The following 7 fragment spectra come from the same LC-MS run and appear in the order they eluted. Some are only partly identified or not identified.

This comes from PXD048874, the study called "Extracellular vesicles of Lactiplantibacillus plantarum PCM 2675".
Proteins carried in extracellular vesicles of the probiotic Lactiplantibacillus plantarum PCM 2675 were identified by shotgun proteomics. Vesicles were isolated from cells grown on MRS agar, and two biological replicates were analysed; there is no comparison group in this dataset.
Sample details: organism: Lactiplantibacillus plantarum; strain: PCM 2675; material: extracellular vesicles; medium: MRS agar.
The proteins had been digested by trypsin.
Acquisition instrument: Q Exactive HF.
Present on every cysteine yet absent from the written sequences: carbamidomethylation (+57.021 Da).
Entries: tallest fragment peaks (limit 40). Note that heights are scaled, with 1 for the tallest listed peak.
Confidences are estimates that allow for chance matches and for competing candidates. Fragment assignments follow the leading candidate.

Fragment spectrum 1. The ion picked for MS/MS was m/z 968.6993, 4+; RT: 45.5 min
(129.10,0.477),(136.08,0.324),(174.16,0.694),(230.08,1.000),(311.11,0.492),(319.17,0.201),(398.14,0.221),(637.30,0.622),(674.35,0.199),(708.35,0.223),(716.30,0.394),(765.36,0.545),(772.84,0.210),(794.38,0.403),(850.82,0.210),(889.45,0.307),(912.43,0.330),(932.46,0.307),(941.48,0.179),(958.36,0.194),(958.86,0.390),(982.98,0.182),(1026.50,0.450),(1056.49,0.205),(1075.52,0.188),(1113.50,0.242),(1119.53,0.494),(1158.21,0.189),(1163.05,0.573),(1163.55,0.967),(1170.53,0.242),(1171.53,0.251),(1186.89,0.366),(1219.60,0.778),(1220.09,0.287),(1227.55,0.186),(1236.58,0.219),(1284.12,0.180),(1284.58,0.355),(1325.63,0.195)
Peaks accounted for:
136.08	imm. Y
311.11	b2+
398.14	b3+
674.35	y12++
716.30	b12++
772.84	b13++
794.38	y7+
932.46	y17++
982.98	y18++
1026.50	y19++
1119.53	y21++
1163.05	y22++
1163.55	y22++ 13C
1186.89	y33+++
1219.60	y11+
ID: YM(ox)SYSGAQHYVQISGESTSTNVDKPQVTPQSGSYR at M+3
Confidence in the match: fairly high, 90%
PTMs: oxidation on M2
Share of listed intensity explained: 44%
Cleavages seen: 11 of 34

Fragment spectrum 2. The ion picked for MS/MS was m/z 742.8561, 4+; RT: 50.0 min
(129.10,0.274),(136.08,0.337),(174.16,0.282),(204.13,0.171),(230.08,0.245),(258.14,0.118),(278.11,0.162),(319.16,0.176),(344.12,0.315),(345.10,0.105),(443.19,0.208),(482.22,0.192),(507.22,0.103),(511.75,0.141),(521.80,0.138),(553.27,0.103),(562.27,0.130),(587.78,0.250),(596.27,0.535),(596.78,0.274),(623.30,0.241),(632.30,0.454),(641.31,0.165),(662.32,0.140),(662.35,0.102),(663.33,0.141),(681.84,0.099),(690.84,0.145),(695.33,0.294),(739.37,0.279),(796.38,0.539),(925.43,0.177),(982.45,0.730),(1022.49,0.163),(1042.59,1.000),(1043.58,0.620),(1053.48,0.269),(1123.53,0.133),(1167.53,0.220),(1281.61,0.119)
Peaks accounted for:
129.10	y1-H2O+
136.08	imm. Y
204.13	y2+
258.14	internal SAV
278.11	internal YN
319.16	y3+
482.22	y4+
511.75	b10++
553.27	b11-H2O++
562.27	b11++
596.27	y5+
596.78	b12-H2O++
632.30	b13-H2O++
641.31	b13++
681.84	b14-H2O++
690.84	b14++
695.33	y6+
739.37	b7+
796.38	y7+
925.43	y8+
982.45	y9+
1022.49	b10+
1053.48	y10+
1123.53	b11+
1167.53	y11+
1281.61	b13+
ID: TTTIHNAPDATSAVVGTYNAGETVNYN(deam)GK at M+1
Confidence in the match: fairly high, 90%
PTMs: deamidation on N27
Share of listed intensity explained: 62%
Cleavages seen: 15 of 28

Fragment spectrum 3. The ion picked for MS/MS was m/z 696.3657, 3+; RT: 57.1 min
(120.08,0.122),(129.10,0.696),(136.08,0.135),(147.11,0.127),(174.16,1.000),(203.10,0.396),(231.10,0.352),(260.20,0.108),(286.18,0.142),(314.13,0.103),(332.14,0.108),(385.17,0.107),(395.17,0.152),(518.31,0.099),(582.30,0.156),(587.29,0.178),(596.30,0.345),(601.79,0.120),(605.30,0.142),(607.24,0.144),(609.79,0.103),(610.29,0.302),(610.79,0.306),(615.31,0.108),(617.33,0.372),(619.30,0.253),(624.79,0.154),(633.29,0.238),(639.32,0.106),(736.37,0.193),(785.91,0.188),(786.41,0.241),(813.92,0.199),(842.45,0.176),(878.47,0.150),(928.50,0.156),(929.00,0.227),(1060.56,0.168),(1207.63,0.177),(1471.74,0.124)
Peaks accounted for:
120.08	imm. F
129.10	y1-H2O+
136.08	imm. Y
147.11	y1+
203.10	a2+
231.10	b2+
260.20	y2+
286.18	internal TAI
314.13	b3-H2O+
332.14	b3+
385.17	b4-H2O+
736.37	y12++
785.91	y13++
786.41	y13++ 13C
842.45	y14++
928.50	y16++
929.00	y16++ 13C
1060.56	y9+
1207.63	y10+
1471.74	y12+
ID: TETAIVTYFDQTDNKVIK at M+1
Confidence in the match: high, 99%
PTMs: none
Share of listed intensity explained: 47%
Cleavages seen: 9 of 17

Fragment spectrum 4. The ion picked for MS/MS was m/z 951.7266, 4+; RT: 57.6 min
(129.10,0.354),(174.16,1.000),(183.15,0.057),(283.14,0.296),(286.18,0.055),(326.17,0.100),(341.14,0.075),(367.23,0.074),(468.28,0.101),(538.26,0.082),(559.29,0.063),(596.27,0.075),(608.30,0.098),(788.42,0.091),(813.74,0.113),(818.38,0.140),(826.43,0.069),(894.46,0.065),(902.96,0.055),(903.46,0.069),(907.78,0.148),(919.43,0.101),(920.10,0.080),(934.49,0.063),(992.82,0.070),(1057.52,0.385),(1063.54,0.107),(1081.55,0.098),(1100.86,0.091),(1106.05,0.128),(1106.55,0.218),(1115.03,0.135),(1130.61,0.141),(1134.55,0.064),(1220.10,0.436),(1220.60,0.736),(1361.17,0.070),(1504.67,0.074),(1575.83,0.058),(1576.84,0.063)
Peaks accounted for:
129.10	y1-H2O+
283.14	internal PGQ
286.18	b3+
326.17	internal PID
341.14	internal PEN
367.23	b4-H2O+
468.28	b5-H2O+
538.26	internal PGTPGQ
596.27	internal PENPGT
608.30	internal PGQPID
788.42	y15++
813.74	y23+++
826.43	b8+
894.46	y17++
907.78	y26+++
934.49	y9+
992.82	y29+++
1057.52	y20++
1063.54	b11-H2O+
1081.55	b11+
1115.03	y21++
1130.61	y11+
1220.10	y23++
1220.60	y23++ 13C
1361.17	y26++
1575.83	y15+
1576.84	y15+ 13C
ID: LATVTPENPGTPGQPIDPDNPDGPKYPVGTTAQDLTK at M+2
Confidence in the match: fairly high, 90%
PTMs: none
Share of listed intensity explained: 66%
Cleavages seen: 10 of 36

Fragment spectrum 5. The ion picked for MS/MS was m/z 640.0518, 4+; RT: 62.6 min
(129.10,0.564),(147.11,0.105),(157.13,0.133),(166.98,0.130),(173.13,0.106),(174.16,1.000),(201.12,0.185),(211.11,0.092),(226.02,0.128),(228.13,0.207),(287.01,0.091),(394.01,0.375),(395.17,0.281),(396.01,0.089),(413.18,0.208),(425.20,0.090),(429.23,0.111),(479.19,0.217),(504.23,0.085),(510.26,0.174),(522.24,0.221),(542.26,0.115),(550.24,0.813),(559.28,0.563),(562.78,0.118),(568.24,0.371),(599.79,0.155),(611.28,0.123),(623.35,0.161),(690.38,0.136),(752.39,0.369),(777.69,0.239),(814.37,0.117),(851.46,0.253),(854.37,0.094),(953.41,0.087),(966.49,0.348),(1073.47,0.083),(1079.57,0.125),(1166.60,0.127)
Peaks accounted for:
129.10	y1-H2O+
147.11	y1+
211.11	b2-NH3+
228.13	b2+
425.20	y3+
611.28	y4+
854.37	y6+
1073.47	y17++
ID: VQALEEANNDLENKIQDWYDK with a sodium ion in place of a proton (+21.982 Da) (unlocalised)
Confidence in the match: low, 40%

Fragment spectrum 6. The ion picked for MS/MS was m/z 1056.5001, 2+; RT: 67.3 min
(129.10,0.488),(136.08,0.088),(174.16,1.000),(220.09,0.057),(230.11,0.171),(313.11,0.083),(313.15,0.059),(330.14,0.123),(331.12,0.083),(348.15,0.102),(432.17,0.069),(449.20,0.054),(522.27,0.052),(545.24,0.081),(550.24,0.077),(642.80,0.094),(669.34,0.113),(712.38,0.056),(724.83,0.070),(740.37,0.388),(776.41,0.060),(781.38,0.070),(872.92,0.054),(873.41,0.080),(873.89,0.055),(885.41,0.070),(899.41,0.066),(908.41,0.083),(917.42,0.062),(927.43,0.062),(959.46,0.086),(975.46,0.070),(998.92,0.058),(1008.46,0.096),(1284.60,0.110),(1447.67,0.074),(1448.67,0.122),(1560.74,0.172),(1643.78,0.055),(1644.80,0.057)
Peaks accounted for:
136.08	imm. Y
220.09	y2+
330.14	y3-H2O+
331.12	y3-NH3+
348.15	y3+
432.17	y4-NH3+
449.20	y4+
522.27	b5+
545.24	internal PAFND
550.24	y5+
642.80	b12++
669.34	b6+
712.38	a7+
740.37	b7+
872.92	b16-H2O++
873.41	b16-NH3++
1284.60	b12+
1447.67	b13+
1448.67	b13+ 13C
1560.74	b14+
1643.78	b15-H2O+
ID: VVDAHFAPAFNDYLTTQNS at M+2
Confidence in the match: high, 99%
PTMs: none
Share of listed intensity explained: 43%
Cleavages seen: 9 of 18

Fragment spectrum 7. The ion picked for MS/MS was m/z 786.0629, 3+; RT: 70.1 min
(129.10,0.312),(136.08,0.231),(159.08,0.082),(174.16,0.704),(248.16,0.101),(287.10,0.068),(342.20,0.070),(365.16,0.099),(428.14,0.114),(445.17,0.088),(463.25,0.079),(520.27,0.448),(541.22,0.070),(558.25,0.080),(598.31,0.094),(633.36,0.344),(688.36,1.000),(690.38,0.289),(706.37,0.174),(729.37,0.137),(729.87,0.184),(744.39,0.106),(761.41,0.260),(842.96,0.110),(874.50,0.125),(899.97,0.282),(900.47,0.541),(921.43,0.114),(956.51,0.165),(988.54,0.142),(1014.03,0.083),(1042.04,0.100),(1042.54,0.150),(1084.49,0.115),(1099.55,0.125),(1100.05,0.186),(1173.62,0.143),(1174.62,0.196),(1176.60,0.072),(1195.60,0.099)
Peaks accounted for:
129.10	y1-H2O+
136.08	imm. Y
159.08	b2+
248.16	y2+
287.10	internal DGN
428.14	b5-NH3+
445.17	b5+
463.25	y5+
520.27	y6+
541.22	b6-NH3+
558.25	b6+
633.36	y7+
744.39	y8-NH3+
761.41	y8+
874.50	y9+
899.97	y17++
900.47	y17++ 13C
921.43	b9+
956.51	y18++
988.54	y10+
1042.04	y20++
1042.54	y20++ 13C
1084.49	b10+
1099.55	y21++
1100.05	y21++ 13C
1173.62	y12+
1174.62	y12+ 13C
ID: ASDGNIDLIYVGQNLQIGGSATK and a sodium ion in place of a proton (+21.982 Da), position not fixed by the fragments
Confidence in the match: fairly high, 90%